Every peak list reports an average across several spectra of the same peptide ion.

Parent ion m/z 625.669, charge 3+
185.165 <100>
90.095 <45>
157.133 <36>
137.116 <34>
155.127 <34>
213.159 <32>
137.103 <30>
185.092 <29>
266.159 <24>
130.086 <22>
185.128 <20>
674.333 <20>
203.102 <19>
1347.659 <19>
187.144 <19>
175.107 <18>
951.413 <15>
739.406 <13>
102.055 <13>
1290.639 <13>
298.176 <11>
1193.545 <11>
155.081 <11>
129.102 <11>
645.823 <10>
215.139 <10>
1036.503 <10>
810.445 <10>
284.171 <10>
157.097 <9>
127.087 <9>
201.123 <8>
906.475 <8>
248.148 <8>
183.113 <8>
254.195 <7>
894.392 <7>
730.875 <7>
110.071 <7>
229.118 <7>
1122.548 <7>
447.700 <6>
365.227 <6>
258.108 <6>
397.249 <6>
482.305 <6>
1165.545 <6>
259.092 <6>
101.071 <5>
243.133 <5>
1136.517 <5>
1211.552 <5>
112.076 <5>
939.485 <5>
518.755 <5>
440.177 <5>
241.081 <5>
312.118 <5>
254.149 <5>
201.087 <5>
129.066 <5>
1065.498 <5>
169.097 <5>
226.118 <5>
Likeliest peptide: IVTTLGPATDR[Label:13C(6)15N(4)]DNNLEK[Label:13C(6)15N(2)]
Match probability: 0.99
Theoretical neutral mass: 1873.9864 Da; Share of listed intensity explained: 39%; Cleavages seen: 9 of 16
Peak labels: 102.06 is Imm-E | 137.12 is y(1)-H2O | 155.13 is y(1) | 185.17 is a(2) | 213.16 is b(2) | 226.12 is int(GPA) | 266.16 is y(2)-H2O | 284.17 is y(2) | 397.25 is y(3) | 645.82 is y(11)++ | 674.33 is y(12)++ | 730.88 is y(13)++ | 906.48 is y(7) | 1122.55 is y(9) | 1290.64 is y(11) | 1347.66 is y(12)

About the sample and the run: Material from Escherichia coli was analysed. Fragmentation was carried out by HCD.